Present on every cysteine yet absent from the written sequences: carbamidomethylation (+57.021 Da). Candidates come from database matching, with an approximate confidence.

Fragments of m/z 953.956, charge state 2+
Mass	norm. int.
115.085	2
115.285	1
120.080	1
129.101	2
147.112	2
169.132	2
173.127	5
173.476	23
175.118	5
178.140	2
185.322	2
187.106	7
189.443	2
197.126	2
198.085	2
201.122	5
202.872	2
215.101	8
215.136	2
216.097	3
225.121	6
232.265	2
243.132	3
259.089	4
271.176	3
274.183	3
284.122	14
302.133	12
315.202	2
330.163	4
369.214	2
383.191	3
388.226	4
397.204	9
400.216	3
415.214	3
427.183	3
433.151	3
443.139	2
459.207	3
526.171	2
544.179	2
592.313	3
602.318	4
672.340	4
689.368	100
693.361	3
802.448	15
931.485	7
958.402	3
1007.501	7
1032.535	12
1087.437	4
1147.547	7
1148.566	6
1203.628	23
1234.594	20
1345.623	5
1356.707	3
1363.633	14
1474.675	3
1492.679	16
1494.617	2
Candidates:
  DVSIEESDTEIPGFNVR (confidence 0.99)
Modified residues: none
Bonds covered: 13 of 16
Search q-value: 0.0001
Order not fixed by the main ion series: D1-V2, S7-D8, G13-F14
Peak assignments:
175.118  y1 +R
274.183  y2 +V
388.226  y3 +N
592.313  y5 +GF
689.368  y6 +P
802.448  y7 +I
931.485  y8 +E
1032.535  y9 +T
1234.594  y11 +SD
1363.633  y12 +E
1492.679  y13 +E
215.101  b2 +DV
302.133  b3 +S
415.214  b4 +I
672.340  y6-NH3
1345.623  y12-H2O
1474.675  y13-H2O
284.122  b3-H2O
397.204  b4-H2O
1087.437  b10-H2O
187.106  a2
173.127  int. SI-CO
201.122  int. SI
215.136  int. IE-CO
225.121  int. IE-H2O
243.132  int. IE
259.089  int. EE
330.163  int. SIE
433.151  int. ESDT
459.207  int. SIEE
120.080  F immonium

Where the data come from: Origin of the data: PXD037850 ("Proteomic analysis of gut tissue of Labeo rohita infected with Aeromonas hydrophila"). Sample organism: Labeo rohita. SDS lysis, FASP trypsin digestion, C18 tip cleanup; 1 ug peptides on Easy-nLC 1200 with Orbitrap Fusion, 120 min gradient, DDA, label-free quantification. Experimental condition: material: intestine tissue; treatment: vehicle (PBS injection); time: 48 hours post infection. enzyme=trypsin. The instrument in this experiment was Orbitrap Fusion; ions were fragmented by HCD.